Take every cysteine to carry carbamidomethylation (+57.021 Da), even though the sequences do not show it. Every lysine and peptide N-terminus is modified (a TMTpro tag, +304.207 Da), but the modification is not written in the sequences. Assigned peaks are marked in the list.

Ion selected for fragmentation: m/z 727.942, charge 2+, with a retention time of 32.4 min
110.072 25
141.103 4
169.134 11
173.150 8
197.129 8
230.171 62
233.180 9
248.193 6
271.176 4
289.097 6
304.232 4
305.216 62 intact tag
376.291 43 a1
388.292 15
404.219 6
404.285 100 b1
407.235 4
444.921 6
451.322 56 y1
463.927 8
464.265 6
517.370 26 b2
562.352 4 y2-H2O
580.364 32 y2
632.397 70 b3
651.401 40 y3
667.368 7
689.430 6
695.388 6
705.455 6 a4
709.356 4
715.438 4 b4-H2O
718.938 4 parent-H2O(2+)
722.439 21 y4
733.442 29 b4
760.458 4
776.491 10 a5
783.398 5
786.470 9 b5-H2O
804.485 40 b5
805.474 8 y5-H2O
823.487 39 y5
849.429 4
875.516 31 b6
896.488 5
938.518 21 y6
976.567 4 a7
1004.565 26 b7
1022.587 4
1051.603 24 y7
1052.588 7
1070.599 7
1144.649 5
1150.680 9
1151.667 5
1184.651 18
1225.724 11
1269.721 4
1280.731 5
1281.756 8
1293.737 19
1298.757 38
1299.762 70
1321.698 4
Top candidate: VLDTAAEK (confidence 0.99)
Elemental formula: C52[13C]14H113N11[15N]4O20; Explained intensity: 61%; Bonds covered: 7 of 7; Organism: Mus musculus; Order taken from the database: none

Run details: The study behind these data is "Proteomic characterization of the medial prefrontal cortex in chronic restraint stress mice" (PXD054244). Source species: Mus musculus. Sample conditions: material: medial prefrontal cortex. Protease for the digest: trypsin. Instrument | Orbitrap Fusion Lumos.